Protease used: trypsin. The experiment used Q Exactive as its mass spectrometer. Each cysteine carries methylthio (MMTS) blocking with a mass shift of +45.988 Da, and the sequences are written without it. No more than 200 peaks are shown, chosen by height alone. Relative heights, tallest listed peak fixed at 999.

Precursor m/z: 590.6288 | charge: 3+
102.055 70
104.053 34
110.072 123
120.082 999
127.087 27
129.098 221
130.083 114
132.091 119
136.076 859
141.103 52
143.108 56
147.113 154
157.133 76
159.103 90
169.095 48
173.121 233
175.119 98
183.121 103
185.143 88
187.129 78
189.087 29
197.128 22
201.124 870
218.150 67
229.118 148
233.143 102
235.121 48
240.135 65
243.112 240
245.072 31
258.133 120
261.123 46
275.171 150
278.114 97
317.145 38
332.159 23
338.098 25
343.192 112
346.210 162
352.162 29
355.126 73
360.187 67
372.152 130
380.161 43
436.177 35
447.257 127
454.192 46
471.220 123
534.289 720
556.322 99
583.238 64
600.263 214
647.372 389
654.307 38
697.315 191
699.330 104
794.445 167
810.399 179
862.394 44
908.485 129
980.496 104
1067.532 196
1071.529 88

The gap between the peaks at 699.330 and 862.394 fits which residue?
The spacing comes out at 163.064. That corresponds to tyrosine (Y), residue mass 163.063.

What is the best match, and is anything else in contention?
DINQEVYNFLSTAGAK - near certain, 99%

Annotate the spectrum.
imm. E 102.055
imm. F 120.082
imm. Y 136.076
y1 147.113
internal ST 189.087
a2 201.124
y2 218.150
b2 229.118
y3 275.171
internal YN 278.114
internal STAG 317.145
y4 346.210
internal NQE 372.152
y5 447.257
b4-NH3 454.192
b4 471.220
y6 534.289
b5-NH3 583.238
b5 600.263
y7 647.372
b6 699.330
y8 794.445
b7 862.394
y9 908.485

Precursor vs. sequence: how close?
Error +0.8 ppm vs. calculated m/z 590.6283.

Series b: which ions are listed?
b2, b4, b5, b6 and b7.